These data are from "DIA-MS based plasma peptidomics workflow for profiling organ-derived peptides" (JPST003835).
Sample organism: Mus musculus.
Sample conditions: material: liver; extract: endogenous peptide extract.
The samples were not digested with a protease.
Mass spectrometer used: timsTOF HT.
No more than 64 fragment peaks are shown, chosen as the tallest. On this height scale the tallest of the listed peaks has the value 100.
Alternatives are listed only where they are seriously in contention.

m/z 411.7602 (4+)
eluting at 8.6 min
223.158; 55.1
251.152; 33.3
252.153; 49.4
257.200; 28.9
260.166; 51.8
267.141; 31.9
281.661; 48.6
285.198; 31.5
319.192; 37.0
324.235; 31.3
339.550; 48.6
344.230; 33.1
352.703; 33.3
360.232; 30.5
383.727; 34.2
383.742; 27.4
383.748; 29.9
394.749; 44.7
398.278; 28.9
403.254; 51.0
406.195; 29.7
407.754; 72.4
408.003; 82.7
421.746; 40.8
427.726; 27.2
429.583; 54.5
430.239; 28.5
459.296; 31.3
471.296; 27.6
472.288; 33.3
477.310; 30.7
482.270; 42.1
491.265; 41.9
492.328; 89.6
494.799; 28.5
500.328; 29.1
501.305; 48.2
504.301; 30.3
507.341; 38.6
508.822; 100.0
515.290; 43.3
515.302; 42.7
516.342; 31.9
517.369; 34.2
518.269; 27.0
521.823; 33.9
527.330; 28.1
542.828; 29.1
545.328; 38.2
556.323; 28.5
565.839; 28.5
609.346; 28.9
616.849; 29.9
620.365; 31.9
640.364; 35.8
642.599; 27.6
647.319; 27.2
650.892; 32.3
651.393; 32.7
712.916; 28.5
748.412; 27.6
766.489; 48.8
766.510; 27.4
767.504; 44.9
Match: KSKNGIHLHLKKLQ
Reliability: 90%
Could also be: none close
Modified residues: none; Mass error: +7.4 ppm; Backbone bonds with an ion: 5 of 13; Order not shown by the fragments: K1-K3, N4-G5, H7-L8, H9-L10, K11-Q14
Annotation: 339.550 (y8^3+) | 344.230 (b3) | 383.748 (y6^2+) | 508.822 (y8^2+) | 515.290 (b5) | 516.342 (y4) | 556.323 (b10-NH3^2+) | 620.365 (b11-NH3^2+) | 650.892 (y11^2+) | 651.393 (y11^2+ isotope) | 748.412 (b7-NH3) | 766.489 (y6)